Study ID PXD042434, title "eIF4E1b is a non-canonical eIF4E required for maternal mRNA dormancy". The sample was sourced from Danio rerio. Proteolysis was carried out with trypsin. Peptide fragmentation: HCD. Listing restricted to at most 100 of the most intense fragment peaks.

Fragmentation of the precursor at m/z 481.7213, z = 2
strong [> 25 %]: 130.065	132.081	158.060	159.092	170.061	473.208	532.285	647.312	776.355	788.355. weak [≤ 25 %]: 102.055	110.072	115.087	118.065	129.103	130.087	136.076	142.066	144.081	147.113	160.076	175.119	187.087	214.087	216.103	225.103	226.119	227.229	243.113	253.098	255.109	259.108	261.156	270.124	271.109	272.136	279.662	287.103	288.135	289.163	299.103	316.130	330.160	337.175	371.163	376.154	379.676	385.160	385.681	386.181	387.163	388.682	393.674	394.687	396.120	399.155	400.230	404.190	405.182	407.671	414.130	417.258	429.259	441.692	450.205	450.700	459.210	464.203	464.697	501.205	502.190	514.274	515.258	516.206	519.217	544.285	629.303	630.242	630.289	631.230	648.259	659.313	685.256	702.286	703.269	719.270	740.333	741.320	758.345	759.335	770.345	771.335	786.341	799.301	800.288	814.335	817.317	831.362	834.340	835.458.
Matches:
#1 WEDDRNK: 0.99
PTMs: none
Elemental formula: C40H59N13O15
Monoisotopic mass: 961.4254 Da
Precursor error: +2.8 ppm
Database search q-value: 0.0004
Source protein: Eukaryotic translation initiation factor 4E family member 1c isoform X1 (eif4e1c, A0AC58H109)
Protein positions: 115-121
Species: Danio rerio
Observed mass: 961.428 Da
Termini: one end was not made by the enzyme
Order not fixed by the main ion series: none
Fragment matches: 102.055 = immonium E, 129.103 = y1-H2O, 130.087 = y1-NH3, 147.113 = y1, 159.092 = immonium W, 261.156 = y2, 272.136 = internal DR, 288.135 = a2, 316.130 = b2, 379.676 = y6-H2O++, 386.181 = internal DRN, 387.163 = internal DDR, 388.682 = y6++, 400.230 = y3-NH3, 417.258 = y3, 473.208 = parent-NH3++, 501.205 = internal DDRN, 514.274 = y4-H2O, 515.258 = y4-NH3, 516.206 = internal EDDR, 532.285 = y4, 629.303 = y5-H2O, 630.289 = y5-NH3, 647.312 = y5, 685.256 = b5-NH3, 702.286 = b5, 758.345 = y6-H2O, 759.335 = y6-NH3, 776.355 = y6, 799.301 = b6-NH3